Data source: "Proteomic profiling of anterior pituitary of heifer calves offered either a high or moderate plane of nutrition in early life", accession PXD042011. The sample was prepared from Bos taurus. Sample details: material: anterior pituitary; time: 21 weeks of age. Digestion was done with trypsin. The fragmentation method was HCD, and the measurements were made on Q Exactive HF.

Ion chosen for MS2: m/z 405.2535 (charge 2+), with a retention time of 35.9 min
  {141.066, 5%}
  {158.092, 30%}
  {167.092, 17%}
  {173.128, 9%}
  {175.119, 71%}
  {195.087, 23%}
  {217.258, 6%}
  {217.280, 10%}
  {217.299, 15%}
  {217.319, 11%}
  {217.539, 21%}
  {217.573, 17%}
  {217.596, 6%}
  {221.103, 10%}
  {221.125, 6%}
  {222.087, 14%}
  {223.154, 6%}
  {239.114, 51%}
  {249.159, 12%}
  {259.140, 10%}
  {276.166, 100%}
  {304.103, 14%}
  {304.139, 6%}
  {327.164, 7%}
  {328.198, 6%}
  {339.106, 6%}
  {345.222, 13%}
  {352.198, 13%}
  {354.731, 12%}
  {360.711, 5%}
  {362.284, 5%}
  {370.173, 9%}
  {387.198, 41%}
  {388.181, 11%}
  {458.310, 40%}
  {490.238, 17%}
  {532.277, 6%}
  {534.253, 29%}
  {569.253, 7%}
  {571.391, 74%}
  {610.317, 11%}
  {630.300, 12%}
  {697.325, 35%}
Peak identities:
175.119 y1
345.222 y3
458.310 y4
571.391 y5
354.731 y6++
239.114 b2
352.198 b3
158.092 y1-NH3
328.198 y3-NH3
221.103 b2-H2O
Possible sequences:
1. THILGIR | 99%
Mods: none
Elemental formula: C36H64N12O9
Theoretical neutral mass: 808.4919 Da
Mass error: +0.6 ppm
Explained intensity: 39%
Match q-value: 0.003
Protein match: Fatty acid synthase (FASN, Q71SP7)
Species: Bos taurus
Termini: one end was not made by the enzyme